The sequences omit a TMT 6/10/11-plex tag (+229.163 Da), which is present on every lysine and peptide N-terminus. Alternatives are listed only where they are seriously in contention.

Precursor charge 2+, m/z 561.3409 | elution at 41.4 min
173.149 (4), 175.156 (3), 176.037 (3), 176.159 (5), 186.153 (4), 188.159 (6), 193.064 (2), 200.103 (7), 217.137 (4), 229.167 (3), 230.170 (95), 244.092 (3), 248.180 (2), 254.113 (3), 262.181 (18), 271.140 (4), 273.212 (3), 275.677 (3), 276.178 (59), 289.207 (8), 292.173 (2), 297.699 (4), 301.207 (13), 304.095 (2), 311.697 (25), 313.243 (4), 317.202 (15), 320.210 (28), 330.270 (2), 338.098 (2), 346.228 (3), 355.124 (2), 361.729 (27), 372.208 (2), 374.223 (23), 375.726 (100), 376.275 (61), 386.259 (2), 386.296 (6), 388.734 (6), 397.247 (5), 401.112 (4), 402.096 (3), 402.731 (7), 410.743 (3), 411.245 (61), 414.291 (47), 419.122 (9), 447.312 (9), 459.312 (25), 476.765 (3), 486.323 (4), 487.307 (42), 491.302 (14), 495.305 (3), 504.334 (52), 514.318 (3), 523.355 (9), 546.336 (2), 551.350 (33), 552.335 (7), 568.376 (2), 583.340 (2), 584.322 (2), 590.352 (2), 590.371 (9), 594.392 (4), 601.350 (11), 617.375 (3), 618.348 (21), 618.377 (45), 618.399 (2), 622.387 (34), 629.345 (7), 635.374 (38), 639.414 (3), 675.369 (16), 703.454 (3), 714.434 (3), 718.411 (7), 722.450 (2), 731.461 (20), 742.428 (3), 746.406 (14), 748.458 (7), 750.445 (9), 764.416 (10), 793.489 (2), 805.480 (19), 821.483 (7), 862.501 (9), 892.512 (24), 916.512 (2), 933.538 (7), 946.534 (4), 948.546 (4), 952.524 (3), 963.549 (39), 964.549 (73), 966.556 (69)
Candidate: SGIMGAK
Probability correct: 0.99
Modifications: only the fixed ones
Formula: C43[13C]8H90N10[15N]2O13S
Monoisotopic mass: 1120.6680 Da
Error: -0.7 ppm
Intensity explained: 32%
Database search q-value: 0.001
Residues whose order the peaks leave open: none
Peak identities:
| m/z | ion |
|---|---|
| 230.170 | cleaved tag |
| 376.275 | y1 |
| 504.334 | y3 |
| 487.307 | b3 |
| 635.374 | y4 |
| 459.312 | a3 |
| 374.223 | b2 |
| 618.348 | b4 |
| 805.480 | y6 |
| 675.369 | b5 |
| 317.202 | b1 |
| 746.406 | b6 |
| 447.312 | y2 |
| 289.207 | a1 |
| 552.335 | prec-H2O++ |
| 718.411 | a6 |
| 748.458 | y5 |
| 486.323 | y3-H2O |
| 346.228 | a2 |
| 590.352 | a4 |
Likely co-fragmented peptide: ALHAQAMINQK/3 at m/z 561.66, with b2 414.291, b3 551.350, y3 618.377, b4 622.387, y4 731.461, b5 750.445, b6 821.483, y5 862.501, y6 933.538, b7 952.524

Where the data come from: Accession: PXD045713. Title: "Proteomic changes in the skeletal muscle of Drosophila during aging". The origin of the sample is Drosophila melanogaster. Conditions of this sample: run type: fraction series; strain: w1118; material: thorax (skeletal muscle), male; mixed conditions: age 1 week and 8 weeks; fraction: 3. Enzymatic digestion was performed using trypsin. Instrument used: Orbitrap Fusion. Fragmentation used: HCD.